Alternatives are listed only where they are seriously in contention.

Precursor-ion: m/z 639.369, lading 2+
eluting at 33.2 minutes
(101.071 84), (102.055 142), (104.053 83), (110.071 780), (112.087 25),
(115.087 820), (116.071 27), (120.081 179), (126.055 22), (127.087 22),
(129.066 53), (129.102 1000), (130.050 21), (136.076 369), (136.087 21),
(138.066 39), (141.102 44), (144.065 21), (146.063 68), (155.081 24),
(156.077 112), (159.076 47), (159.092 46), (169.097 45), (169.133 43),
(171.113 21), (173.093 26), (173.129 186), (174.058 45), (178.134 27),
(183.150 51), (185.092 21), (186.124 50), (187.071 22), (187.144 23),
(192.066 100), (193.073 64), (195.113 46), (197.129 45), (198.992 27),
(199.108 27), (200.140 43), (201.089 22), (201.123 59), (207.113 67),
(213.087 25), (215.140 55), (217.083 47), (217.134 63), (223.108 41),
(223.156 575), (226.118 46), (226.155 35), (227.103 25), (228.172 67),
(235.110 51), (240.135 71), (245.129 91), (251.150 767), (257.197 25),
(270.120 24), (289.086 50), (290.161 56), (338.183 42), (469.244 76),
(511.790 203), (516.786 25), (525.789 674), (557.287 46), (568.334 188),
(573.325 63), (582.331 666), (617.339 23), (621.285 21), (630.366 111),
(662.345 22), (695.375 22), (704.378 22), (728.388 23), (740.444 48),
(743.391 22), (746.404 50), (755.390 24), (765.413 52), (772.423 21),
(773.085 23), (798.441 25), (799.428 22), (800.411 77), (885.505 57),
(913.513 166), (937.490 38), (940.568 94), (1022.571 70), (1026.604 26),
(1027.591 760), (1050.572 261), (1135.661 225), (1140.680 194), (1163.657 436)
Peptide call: HLSSLARDGLIP-[-0.9840] 99%
Modifications: amidation on the C-terminus
Theoretical neutral mass: 1276.7252 Da
Intensity explained: 58%
Backbone bonds with an ion: 7 of 11
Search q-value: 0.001
Measured neutral mass: 1276.723 Da
Peak identities: Imm-H = 110.071 | Imm-R-NH3 = 112.087 | y1 = 115.087 | int(GL) = 171.113 | int(LS-CO) = 173.129 | int(LS) = 201.123 | a2 = 223.156 | y2 = 228.172 | b2 = 251.150 | b3 = 338.183 | b9++ = 469.244 | b10-H2O++ = 516.786 | b10++ = 525.789 | b11-H2O++ = 573.325 | b11++ = 582.331 | precursor-H2O++ = 630.366 | y7 = 740.444 | b9 = 937.490 | y9 = 940.568 | a10 = 1022.571 | y10 = 1027.591 | b10 = 1050.572 | a11 = 1135.661 | y11 = 1140.680 | b11 = 1163.657

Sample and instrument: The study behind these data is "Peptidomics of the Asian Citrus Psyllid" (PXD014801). The sample is from Diaphorina citri. The peptides under study were measured in the absence of a protease digestion step. For these measurements the instrument was Orbitrap Fusion Lumos.